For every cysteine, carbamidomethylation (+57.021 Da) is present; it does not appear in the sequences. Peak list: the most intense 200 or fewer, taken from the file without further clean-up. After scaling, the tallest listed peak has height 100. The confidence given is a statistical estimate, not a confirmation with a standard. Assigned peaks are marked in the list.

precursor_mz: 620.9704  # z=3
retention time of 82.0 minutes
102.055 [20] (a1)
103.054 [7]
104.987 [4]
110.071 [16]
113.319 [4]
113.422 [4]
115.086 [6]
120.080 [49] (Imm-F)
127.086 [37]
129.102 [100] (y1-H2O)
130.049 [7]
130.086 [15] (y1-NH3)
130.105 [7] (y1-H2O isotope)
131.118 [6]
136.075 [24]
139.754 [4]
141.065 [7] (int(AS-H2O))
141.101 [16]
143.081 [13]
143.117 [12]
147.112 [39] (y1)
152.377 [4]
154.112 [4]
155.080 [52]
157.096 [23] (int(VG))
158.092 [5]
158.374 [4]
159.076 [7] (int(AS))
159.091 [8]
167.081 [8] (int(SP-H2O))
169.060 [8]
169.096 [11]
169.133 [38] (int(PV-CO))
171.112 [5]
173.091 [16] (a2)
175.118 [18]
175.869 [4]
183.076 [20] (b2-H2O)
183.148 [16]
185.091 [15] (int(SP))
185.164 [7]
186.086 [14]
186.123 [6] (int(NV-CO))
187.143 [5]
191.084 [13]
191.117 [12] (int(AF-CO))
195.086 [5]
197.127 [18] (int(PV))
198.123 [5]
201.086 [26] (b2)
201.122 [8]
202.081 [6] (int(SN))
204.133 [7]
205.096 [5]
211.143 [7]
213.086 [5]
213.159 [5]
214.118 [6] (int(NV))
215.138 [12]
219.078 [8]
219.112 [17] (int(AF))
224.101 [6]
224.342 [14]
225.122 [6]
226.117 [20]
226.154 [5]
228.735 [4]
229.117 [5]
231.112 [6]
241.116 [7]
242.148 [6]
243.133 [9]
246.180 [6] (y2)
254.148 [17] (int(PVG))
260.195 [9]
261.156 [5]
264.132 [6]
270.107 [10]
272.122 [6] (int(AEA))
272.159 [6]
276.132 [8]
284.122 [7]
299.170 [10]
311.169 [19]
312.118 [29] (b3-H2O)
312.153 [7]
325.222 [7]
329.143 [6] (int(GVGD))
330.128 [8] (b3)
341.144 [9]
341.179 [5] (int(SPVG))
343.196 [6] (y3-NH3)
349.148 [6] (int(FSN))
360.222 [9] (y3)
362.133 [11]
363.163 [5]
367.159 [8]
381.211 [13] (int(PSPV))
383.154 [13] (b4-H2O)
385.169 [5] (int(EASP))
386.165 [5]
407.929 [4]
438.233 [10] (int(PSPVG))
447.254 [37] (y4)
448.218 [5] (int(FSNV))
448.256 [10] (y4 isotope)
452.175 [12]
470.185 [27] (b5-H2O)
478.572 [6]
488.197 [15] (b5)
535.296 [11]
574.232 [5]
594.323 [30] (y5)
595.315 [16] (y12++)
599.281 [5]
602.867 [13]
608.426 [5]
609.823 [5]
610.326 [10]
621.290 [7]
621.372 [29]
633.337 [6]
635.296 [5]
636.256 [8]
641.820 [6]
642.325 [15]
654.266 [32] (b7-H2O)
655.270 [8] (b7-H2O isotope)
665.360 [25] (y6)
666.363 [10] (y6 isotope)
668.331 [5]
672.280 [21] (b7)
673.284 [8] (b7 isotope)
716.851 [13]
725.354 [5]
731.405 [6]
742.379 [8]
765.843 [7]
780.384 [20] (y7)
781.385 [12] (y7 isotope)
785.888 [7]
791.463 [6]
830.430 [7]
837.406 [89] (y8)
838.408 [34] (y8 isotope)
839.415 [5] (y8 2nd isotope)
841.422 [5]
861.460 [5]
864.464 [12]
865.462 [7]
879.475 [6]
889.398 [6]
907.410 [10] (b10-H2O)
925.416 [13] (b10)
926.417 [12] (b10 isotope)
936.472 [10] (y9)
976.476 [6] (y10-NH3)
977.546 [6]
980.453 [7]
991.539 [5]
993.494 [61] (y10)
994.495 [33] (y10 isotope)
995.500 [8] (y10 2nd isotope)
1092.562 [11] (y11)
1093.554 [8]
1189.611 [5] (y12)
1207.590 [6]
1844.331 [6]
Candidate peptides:
1. EAEASPSPVGVGDAFSNVK, probability 99%
Modifications: none
Elemental formula: C80H125N21O30
Precursor mass error: -0.4 ppm
Matched intensity: 56%
Backbone bonds with an ion: 15 of 18

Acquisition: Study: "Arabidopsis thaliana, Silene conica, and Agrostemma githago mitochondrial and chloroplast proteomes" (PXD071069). The study asks how loss of mitochondrial tRNA and ribosomal protein genes has reshaped the mitochondrial translation machinery, by comparing proteomes of purified mitochondria, purified chloroplasts and total leaf tissue across flowering plants with different mitochondrial gene content. Two biological replicates were taken per species and sample type. This subset holds the Arabidopsis thaliana purified chloroplast replicates. Percoll-gradient chloroplasts from rosette leaves; lysis with PreOmics iST buffer, S-trap trypsin digestion; nanoLC (EASY-nLC 1200, Aurora 25 cm C18, 160 min gradient) on Q Exactive HF, positive ESI, data-dependent top-12 MS/MS; label-free quantification. Conditions of this sample: organism: Arabidopsis thaliana; strain: Col-0; material: purified chloroplasts from rosette leaves; time: about 9 weeks after sowing; medium: potting mix, short day (10 h light); extract: PreOmics iST lysis, S-trap tryptic digest. The digestion used trypsin. How were the spectra acquired? On Q Exactive HF, using HCD.